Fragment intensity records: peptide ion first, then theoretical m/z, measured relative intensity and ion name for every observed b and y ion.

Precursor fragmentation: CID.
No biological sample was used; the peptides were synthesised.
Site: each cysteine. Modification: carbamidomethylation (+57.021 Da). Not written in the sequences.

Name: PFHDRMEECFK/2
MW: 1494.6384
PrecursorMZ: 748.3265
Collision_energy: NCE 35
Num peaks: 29
245.128 11 b2
294.181 177 y2
327.161 7 b5++
356.652 3 y5++
382.187 94 b3
422.172 3 y6++
454.212 486 y3
457.203 67 b7++
497.214 423 b4
500.223 25 y7++
521.724 117 b8++
557.736 8 y8++
583.254 460 y4
601.740 999 b9++
626.266 868 y9++
653.315 143 b5
675.274 730 b10++
699.800 439 y10++
712.297 182 y5
784.356 92 b6
843.338 125 y6
913.398 779 b7
999.439 853 y7
1042.441 870 b8
1114.466 248 y8
1202.472 252 b9
1251.525 179 y9
1349.540 346 b10
1398.593 15 y10

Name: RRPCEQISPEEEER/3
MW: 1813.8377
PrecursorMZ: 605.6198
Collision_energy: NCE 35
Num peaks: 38
175.119 30 y1
205.635 4 b3++
217.106 3 y3++
304.162 350 y2
313.210 23 b2
350.171 120 b5++
394.675 73 y6++
410.262 11 b3
414.201 101 b6++
433.204 78 y3
438.191 26 y7++
470.743 46 b7++
494.733 1 y8++
514.259 98 b8++
562.247 148 y4
570.293 17 b4
623.283 1 y10++
627.306 249 b10++
691.828 284 b11++
699.336 17 b5
703.299 4 y11++
751.825 31 y12++
756.349 999 b12++
788.342 233 y6
820.870 279 b13++
827.394 7 b6
829.876 100 y13++
875.374 178 y7
940.478 1 b7
988.458 48 y8
1027.510 2 b8
1116.517 42 y9
1124.563 1 b9
1245.559 9 y10
1253.606 1 b10
1405.590 1 y11
1502.643 15 y12
1511.691 1 b12

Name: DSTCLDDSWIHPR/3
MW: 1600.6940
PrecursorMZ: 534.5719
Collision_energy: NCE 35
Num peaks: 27
175.119 106 y1
203.066 56 b2
205.119 25 y3++
272.172 67 y2
304.114 30 b3
398.217 122 y6++
409.231 91 y3
455.730 176 y7++
464.145 68 b4
513.244 999 y8++
569.786 843 y9++
577.229 46 b5
649.801 754 y10++
665.772 44 b11++
692.256 50 b6
700.325 705 y11++
708.394 51 y5
714.298 93 b12++
743.841 33 y12++
795.426 10 y6
807.283 26 b7
894.315 98 b8
910.453 6 y7
1025.480 4 y8
1080.394 4 b9
1138.564 5 y9
1193.478 2 b10

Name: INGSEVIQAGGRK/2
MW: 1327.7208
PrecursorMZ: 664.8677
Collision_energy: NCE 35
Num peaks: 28
228.134 78 b2
285.156 46 b3
303.214 33 y2
360.235 148 y3
365.222 31 y7++
372.188 40 b4
414.756 30 y8++
417.257 362 y4
479.277 71 y9++
488.294 654 y5
501.230 103 b5
522.793 86 y10++
551.304 557 y11++
600.299 507 b6
608.326 883 y12++
616.353 948 y6
713.383 106 b7
729.437 999 y7
828.505 549 y8
841.441 74 b8
912.479 66 b9
957.548 211 y9
969.500 29 b10
1026.521 46 b11
1044.580 89 y10
1101.601 284 y11
1182.623 155 b12
1215.644 25 y12

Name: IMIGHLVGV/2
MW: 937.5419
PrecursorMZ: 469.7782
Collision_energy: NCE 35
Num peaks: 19
175.108 183 y2
245.132 352 b2
274.176 28 y3
291.174 1 y6++
333.194 8 b6++
347.716 67 y7++
358.216 40 b3
382.728 39 b7++
387.260 19 y4
413.236 53 y8++
415.237 4 b4
524.319 21 y5
552.296 26 b5
581.341 195 y6
665.380 63 b6
694.425 999 y7
764.449 475 b7
821.470 85 b8
825.465 85 y8

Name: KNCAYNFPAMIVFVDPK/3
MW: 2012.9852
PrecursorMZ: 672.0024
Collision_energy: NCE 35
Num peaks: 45
202.092 1 b3++
243.145 8 b2
244.166 355 y2
303.168 2 y5++
319.142 5 b5++
352.703 14 y6++
359.193 385 y3
376.163 28 b6++
403.176 12 b3
409.245 41 y7++
449.697 279 b7++
458.261 265 y4
474.213 56 b4
498.224 104 b8++
510.283 10 y9++
533.742 115 b9++
558.810 533 y10++
599.263 361 b10++
605.329 799 y5
632.344 129 y11++
637.276 103 b5
655.805 429 b11++
689.365 30 y12++
704.398 893 y6
705.339 999 b12++
751.319 175 b6
770.897 197 y13++
778.873 378 b13++
806.416 19 y14++
817.482 375 y7
828.407 891 b14++
885.921 564 b15++
886.431 564 y15++
898.388 535 b7
934.447 16 b16++
948.522 176 y8
995.440 7 b8
1019.559 127 y9
1066.477 94 b9
1116.612 283 y10
1197.518 63 b10
1263.681 9 y11
1310.602 15 b11
1377.724 2 y12
1409.670 4 b12

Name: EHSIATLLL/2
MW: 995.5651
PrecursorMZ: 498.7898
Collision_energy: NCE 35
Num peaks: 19
234.116 1 b4++
245.186 164 y2
267.109 3 b2
320.158 1 b6++
354.141 3 b3
358.270 47 y3
376.701 107 b7++
433.243 999 b8++
434.269 27 y8++
459.318 40 y4
467.225 24 b4
530.355 10 y5
538.262 28 b5
639.310 40 b6
643.439 3 y6
730.471 3 y7
752.394 322 b7
865.478 162 b8
867.530 5 y8

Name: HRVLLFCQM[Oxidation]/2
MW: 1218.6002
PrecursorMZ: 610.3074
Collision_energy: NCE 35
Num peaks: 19
294.112 159 y2
294.167 159 b2
310.206 4 b5++
383.740 6 b6++
393.236 45 b3
454.142 248 y3
463.755 51 b7++
506.320 229 b4
527.784 441 b8++
541.778 12 y8++
601.211 999 y4
619.404 300 b5
714.295 126 y5
766.472 365 b6
827.379 49 y6
926.447 198 y7
926.503 198 b7
1054.562 135 b8
1082.549 39 y8